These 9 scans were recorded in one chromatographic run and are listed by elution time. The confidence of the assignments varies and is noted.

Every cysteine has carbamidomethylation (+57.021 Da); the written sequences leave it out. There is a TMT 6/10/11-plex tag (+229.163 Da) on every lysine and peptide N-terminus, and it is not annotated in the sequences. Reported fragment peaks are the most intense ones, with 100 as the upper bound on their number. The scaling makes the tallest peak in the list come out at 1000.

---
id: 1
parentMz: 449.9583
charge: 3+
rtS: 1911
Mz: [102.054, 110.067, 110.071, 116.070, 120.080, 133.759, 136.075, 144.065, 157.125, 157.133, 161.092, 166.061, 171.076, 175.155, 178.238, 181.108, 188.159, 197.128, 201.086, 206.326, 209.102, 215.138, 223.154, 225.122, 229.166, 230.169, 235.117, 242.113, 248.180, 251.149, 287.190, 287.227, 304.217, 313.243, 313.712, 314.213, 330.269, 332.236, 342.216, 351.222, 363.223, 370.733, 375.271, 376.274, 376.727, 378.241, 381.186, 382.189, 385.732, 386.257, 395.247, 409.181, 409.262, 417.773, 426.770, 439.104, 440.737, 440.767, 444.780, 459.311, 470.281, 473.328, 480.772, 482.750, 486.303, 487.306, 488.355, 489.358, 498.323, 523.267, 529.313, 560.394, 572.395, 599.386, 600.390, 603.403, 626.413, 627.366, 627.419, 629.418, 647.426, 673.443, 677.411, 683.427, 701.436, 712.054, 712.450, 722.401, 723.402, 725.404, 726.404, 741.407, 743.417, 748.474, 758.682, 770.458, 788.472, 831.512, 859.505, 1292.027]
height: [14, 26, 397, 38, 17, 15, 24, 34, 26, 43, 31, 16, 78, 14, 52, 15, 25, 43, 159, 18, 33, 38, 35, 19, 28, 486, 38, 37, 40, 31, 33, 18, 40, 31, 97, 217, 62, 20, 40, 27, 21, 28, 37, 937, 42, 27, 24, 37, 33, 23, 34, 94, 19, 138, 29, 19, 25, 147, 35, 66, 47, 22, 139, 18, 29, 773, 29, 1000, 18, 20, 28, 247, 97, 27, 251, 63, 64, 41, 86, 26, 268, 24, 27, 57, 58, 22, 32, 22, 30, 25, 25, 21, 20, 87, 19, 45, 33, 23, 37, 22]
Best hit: no peptide assigned

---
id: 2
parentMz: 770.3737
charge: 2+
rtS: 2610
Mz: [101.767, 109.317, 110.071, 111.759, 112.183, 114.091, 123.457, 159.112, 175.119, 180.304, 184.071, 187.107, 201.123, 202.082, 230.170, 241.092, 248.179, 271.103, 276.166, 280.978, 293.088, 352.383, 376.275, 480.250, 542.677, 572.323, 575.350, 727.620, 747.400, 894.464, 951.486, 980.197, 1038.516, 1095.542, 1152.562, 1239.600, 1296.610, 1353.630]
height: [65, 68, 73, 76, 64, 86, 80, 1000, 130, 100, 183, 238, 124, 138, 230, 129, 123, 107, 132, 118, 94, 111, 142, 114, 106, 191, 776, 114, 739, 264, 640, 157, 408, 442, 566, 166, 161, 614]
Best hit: no reliable match

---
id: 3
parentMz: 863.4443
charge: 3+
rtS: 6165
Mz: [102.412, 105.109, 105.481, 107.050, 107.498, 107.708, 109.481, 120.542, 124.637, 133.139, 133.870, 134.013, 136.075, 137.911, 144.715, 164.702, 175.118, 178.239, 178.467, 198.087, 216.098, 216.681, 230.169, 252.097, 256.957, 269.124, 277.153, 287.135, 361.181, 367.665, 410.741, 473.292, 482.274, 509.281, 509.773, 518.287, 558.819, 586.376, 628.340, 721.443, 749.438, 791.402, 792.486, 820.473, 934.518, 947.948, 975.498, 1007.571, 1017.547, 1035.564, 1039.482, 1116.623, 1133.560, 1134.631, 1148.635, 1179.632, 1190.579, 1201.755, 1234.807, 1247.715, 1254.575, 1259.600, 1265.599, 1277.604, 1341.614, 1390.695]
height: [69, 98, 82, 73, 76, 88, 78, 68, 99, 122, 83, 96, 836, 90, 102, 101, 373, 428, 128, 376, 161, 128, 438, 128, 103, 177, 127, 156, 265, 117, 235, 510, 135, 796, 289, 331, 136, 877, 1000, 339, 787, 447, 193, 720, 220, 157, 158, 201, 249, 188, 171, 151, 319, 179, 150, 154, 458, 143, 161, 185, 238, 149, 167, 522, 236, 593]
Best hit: unassigned

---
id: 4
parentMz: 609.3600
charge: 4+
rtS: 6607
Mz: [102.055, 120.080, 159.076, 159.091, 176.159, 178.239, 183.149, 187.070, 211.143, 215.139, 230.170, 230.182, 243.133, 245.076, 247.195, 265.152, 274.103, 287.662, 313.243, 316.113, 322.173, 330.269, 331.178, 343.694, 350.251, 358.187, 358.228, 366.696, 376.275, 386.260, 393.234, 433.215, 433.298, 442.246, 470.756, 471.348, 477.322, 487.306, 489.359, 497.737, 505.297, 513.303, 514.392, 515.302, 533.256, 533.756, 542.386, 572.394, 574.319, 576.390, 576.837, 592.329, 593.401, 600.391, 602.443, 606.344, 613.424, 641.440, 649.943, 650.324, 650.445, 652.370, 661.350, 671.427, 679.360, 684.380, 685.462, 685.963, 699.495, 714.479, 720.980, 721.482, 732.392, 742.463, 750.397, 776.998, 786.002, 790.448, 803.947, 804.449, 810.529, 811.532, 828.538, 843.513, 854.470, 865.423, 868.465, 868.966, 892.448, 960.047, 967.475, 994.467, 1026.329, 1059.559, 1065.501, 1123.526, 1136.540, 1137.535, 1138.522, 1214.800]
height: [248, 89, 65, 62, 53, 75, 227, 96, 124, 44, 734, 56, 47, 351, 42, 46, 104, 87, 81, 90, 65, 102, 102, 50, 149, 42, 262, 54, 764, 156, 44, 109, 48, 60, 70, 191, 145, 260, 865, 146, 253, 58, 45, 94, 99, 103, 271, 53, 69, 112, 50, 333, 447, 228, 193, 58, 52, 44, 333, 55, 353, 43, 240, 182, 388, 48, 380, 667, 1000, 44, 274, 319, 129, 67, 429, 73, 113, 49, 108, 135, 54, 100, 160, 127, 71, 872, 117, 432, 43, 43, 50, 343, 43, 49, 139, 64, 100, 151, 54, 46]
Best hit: no confident match

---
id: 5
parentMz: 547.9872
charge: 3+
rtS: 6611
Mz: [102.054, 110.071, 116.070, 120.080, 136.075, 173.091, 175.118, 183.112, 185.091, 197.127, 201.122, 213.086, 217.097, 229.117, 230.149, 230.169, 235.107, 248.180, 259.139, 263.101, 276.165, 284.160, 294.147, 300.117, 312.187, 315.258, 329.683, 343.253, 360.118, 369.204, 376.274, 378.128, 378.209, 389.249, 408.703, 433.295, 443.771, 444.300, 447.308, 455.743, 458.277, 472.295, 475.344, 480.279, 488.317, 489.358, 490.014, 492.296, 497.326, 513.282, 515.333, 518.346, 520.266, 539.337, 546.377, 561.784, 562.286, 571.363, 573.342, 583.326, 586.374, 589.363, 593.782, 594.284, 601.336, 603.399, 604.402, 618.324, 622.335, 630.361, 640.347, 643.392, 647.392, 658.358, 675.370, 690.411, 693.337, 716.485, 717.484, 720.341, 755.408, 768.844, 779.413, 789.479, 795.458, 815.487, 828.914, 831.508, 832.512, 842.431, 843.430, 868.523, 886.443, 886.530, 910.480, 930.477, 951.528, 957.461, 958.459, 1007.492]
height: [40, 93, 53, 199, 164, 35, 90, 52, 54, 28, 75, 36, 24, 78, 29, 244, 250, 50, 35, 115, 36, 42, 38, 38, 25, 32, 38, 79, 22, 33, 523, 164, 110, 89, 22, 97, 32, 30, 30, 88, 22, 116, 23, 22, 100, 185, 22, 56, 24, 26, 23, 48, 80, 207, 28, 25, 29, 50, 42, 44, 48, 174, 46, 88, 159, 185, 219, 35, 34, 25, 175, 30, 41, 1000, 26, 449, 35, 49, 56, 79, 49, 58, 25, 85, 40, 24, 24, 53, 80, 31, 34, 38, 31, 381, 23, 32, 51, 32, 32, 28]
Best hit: no reliable match

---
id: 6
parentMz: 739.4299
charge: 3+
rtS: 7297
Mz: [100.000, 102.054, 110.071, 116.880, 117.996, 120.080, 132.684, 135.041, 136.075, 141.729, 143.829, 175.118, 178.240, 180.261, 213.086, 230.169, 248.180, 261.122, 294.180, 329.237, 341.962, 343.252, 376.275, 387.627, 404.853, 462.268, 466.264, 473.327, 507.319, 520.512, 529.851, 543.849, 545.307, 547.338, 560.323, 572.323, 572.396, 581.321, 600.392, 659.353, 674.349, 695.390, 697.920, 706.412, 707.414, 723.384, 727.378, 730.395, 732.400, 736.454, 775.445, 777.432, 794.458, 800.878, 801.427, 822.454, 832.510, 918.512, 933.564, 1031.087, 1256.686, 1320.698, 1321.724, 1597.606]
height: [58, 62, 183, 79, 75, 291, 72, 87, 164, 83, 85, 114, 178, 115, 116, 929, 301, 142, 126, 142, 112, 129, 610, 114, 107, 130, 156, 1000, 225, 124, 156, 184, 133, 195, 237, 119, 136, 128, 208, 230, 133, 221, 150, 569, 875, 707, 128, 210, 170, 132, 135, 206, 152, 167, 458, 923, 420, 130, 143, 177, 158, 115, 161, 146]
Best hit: unknown

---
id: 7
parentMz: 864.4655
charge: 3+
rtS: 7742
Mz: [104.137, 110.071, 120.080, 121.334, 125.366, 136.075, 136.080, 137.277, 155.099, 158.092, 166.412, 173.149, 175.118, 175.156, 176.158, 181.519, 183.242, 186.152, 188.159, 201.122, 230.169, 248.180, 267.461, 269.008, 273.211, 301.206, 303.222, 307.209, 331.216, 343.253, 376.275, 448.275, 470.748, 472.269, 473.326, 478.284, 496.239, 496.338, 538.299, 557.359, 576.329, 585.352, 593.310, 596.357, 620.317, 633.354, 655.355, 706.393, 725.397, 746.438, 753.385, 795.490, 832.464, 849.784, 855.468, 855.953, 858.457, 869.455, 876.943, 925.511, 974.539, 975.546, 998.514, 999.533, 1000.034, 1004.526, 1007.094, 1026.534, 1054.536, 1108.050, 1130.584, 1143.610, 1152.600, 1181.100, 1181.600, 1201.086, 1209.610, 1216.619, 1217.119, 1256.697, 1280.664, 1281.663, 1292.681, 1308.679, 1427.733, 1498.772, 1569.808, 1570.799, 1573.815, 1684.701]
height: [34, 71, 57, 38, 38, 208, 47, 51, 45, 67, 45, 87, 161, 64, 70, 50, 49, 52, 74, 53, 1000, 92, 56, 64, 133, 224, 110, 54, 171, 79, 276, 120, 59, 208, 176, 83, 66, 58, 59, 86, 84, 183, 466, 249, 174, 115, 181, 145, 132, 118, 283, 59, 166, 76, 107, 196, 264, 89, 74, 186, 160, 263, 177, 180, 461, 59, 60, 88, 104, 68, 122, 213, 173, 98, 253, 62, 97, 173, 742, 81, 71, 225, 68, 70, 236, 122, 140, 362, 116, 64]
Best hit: unknown

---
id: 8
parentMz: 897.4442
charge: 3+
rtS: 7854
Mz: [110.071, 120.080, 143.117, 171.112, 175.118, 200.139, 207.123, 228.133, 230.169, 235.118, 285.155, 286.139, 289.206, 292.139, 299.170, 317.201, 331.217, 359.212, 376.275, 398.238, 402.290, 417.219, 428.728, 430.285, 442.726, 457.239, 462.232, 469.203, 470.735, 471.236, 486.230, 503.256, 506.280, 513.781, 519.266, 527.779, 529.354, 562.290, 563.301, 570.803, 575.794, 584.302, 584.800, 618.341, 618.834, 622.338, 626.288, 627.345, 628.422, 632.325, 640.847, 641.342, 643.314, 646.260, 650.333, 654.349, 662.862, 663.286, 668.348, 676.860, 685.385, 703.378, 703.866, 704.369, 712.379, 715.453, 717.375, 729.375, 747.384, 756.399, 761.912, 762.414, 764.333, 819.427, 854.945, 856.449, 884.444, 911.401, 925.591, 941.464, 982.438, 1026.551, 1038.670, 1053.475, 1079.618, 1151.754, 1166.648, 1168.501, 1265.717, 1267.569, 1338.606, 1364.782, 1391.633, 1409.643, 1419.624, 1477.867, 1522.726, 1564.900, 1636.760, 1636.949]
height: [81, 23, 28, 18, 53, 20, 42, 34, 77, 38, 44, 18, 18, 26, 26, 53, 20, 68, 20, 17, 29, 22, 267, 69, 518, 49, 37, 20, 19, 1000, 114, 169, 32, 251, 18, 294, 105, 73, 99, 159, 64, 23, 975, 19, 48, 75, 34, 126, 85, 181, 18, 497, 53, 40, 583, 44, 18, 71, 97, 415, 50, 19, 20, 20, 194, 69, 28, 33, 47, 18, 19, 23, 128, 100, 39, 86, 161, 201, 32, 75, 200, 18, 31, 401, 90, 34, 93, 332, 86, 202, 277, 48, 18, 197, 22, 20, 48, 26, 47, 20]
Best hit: no reliable match

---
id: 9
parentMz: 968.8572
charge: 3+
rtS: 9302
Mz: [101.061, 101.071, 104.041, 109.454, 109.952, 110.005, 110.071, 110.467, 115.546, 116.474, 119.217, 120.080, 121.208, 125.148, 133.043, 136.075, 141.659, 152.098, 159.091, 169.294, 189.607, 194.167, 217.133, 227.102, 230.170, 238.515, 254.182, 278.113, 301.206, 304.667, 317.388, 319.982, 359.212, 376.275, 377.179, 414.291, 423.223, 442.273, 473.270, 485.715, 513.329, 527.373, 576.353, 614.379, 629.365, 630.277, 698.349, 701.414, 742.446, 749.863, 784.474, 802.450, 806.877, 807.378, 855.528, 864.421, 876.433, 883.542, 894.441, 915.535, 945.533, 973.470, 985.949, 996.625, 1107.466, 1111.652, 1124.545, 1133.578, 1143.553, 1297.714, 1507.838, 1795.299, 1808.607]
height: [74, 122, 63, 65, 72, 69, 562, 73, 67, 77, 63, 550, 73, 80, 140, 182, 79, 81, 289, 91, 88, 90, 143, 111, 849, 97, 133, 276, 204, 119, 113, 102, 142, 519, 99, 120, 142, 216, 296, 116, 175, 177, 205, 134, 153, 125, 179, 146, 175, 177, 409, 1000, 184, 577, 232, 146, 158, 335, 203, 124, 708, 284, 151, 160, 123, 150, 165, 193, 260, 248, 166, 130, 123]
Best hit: unknown

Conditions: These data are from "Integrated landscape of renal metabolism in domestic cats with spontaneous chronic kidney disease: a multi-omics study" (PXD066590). Taxonomy: Felis catus. Sample details: material: kidney cortex. The peptides result from digestion with trypsin. The experiment used Orbitrap Fusion Lumos as its mass spectrometer.